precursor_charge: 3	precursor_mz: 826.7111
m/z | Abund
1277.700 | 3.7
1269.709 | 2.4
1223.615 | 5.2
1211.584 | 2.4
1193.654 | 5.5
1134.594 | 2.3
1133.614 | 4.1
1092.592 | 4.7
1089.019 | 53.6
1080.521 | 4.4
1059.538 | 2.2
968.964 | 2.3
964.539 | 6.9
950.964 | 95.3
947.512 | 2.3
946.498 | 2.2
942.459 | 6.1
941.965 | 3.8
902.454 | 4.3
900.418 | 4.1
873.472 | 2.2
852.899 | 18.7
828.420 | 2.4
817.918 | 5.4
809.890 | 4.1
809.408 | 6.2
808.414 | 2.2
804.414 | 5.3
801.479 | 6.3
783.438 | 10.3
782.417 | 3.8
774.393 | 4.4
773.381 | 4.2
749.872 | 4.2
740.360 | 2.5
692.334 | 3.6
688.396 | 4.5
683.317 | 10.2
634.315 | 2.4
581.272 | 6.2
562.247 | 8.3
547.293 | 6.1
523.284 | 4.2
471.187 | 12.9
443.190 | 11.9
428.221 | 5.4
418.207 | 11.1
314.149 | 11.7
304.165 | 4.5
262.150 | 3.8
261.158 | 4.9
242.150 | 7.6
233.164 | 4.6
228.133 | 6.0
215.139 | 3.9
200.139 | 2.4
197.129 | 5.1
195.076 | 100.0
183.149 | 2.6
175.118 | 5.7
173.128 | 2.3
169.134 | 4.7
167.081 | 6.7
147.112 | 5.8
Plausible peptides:
1. (ac)-QMFEPVSC(cam)TFTYLLGDRESR (probable, 90%)
PTMs: acetylation on the N-terminus and carbamidomethylation on C8 | Precursor error: -9.7 ppm | Explained intensity: 34% | Bond coverage: 6 of 19 | Protein match: Persulfide dioxygenase ETHE1, mitochondrial (ETHE1, O95571) | Position in protein: 27-46
Fragment matches: y1 at 175.118; y2 at 262.150; y4 at 547.293; y14^2 at 852.899; y16^2 at 950.964; y18^2 at 1089.019; y16-H2O^2 at 941.965; y16-NH3^2 at 942.459

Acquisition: Species of origin: Homo sapiens. The sample: strain: NB4; material: cells; medium: RPMI-1640; method: label-free nanoLC-MS/MS, Q Exactive, Top10 HCD. Cleavage enzyme: trypsin. MS/MS fragmentation: HCD.